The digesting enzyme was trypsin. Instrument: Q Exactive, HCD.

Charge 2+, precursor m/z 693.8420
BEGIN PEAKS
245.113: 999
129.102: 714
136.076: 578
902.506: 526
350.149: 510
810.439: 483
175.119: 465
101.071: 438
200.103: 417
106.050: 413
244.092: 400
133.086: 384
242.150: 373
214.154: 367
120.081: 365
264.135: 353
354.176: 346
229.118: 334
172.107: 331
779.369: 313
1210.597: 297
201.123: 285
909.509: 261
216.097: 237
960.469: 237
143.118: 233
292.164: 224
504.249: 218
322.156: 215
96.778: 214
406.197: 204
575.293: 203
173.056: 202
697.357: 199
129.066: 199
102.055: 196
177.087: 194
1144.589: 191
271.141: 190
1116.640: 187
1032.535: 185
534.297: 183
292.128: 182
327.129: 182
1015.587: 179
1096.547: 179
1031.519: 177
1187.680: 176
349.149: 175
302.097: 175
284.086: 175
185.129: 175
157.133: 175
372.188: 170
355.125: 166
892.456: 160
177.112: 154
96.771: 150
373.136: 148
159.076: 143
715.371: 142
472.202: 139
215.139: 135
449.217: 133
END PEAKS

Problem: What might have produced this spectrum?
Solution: YKIEYIVEDGAS
Estimated confidence: confident
Competing matches: none

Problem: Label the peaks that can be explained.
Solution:
m/z 136.076: imm Y
m/z 810.439: b6
m/z 106.050: y1
m/z 1210.597: b10
m/z 909.509: b7
m/z 216.097: y3-H2O
m/z 292.164: b2
m/z 697.357: b5
m/z 102.055: imm E
m/z 177.087: y2
m/z 534.297: b4
m/z 159.076: y2-H2O